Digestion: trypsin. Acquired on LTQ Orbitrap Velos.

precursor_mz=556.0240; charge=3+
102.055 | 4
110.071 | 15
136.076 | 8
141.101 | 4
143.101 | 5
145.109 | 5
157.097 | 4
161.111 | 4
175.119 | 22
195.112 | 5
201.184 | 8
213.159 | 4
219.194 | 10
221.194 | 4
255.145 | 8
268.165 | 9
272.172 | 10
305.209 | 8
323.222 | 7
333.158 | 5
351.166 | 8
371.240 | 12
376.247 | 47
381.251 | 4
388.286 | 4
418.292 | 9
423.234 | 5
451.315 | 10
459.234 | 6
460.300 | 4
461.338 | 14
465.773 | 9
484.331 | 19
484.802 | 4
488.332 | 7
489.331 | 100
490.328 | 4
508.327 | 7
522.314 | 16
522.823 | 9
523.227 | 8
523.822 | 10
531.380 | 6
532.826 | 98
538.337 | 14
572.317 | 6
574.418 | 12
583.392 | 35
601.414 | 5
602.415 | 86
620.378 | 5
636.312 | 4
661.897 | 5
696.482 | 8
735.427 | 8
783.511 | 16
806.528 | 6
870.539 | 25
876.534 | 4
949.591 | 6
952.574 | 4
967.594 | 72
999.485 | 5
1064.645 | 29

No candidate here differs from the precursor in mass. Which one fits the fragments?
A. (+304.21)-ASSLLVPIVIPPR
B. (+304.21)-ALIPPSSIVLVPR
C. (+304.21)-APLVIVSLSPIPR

Choice B, (+304.21)-ALIPPSSIVLVPR. Counting the matched b and y ions gives 3 for A, 13 for B and 3 for C.

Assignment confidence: 99%
Fragment matches:
175.12 y1
272.17 y2
371.24 y3
583.39 y5
696.48 y6
783.51 y7
870.54 y8
967.59 y9
1064.65 y10
532.83 y10^2
376.25 b1
489.33 b2
602.42 b3
255.15 y2-NH3
949.59 y9-H2O
523.82 y10-H2O^2
952.57 b7-H2O
461.34 a2
574.42 a3
195.11 internal PP
213.16 internal IV